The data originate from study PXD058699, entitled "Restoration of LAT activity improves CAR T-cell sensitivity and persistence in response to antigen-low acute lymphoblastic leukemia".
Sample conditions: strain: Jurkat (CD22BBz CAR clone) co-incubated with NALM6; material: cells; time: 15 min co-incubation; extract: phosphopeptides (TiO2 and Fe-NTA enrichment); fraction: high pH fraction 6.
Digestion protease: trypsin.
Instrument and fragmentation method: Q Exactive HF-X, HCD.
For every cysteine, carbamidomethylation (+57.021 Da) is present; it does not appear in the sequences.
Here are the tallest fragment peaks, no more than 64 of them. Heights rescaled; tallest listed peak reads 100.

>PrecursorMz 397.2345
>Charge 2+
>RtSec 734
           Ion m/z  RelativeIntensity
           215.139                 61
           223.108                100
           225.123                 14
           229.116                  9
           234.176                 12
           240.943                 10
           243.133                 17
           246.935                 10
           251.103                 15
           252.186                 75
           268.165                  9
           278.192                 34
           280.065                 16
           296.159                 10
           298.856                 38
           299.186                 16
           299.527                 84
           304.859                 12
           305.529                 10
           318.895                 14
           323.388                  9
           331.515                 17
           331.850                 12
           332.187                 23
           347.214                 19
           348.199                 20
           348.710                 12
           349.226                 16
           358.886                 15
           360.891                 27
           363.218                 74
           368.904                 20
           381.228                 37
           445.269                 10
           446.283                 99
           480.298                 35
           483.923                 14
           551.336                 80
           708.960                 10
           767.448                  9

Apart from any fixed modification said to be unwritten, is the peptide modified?
Yes. Modification list: a SILAC label on K7.

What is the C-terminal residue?
Lysine, i.e. K.

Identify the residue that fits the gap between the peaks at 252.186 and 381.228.
The interval measures 129.042 and matches glutamate (E), residue mass 129.043.

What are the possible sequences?
- ELAVETK(+4) | 0.99

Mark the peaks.
* 215.139 = a2
* 225.123 = b2-H2O
* 234.176 = y2-H2O
* 243.133 = b2
* 252.186 = y2
* 296.159 = b3-H2O
* 363.218 = y3-H2O
* 381.228 = y3
* 480.298 = y4
* 551.336 = y5